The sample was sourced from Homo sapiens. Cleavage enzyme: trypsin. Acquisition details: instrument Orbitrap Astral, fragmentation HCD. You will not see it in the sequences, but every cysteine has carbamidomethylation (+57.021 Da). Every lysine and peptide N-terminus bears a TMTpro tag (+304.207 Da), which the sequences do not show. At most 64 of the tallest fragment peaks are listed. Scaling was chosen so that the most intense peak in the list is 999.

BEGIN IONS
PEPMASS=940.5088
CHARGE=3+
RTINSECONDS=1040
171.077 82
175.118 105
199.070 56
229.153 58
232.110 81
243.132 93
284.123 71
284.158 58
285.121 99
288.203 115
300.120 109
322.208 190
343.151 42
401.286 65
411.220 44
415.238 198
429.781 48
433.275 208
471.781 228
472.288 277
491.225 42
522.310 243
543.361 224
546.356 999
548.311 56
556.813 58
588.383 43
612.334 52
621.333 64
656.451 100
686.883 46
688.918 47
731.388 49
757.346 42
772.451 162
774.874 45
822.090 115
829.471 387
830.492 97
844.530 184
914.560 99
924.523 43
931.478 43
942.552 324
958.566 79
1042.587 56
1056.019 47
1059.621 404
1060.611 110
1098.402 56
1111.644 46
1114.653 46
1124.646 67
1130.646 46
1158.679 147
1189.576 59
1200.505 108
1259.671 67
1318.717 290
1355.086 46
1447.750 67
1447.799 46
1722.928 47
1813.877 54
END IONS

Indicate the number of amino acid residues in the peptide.
24 residues in total.

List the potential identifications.
GALPEGITSELECVTNSTLAAIIR (secure, 99%)

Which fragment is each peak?
546.356 b3+
1059.621 y10+
829.471 b6+
942.552 b7+
1318.717 y12+
543.361 y5+
433.275 b2+
844.530 y8+
772.451 b5+
1158.679 y11+
288.203 y2+
175.118 y1+
656.451 y6+
914.560 a7+
243.132 internal EL
958.566 y9+
284.123 internal PEG
1259.671 b10+
1447.750 y13+
401.286 y3+
1042.587 y10-NH3+
1130.646 b9+
411.220 internal ALPE

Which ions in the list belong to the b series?
b2, b3, b5, b6, b7, b9 and b10.